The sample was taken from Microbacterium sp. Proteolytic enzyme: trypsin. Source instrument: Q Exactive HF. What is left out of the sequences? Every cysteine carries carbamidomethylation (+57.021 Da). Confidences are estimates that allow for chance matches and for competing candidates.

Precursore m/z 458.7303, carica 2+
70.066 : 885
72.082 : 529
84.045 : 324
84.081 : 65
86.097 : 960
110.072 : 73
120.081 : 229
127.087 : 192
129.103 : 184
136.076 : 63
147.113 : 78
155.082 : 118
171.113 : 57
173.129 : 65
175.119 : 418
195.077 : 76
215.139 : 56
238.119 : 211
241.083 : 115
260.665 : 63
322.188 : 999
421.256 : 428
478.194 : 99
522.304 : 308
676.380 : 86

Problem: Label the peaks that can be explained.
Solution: 175.119 y1+ +R, 322.188 y2+ +F, 421.256 y3+ +V, 522.304 y4+ +T, 676.380 y6+ +GP, 241.083 b2+ +(-17.03)-QE, 478.194 b5-H2O+, 84.045 a1+, 127.087 internal GP-CO, 155.082 internal GP, 70.066 immonium P, 72.082 immonium V, 120.081 immonium F

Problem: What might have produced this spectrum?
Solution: (-17.03)-QEGPTVFR
Estimated confidence: very high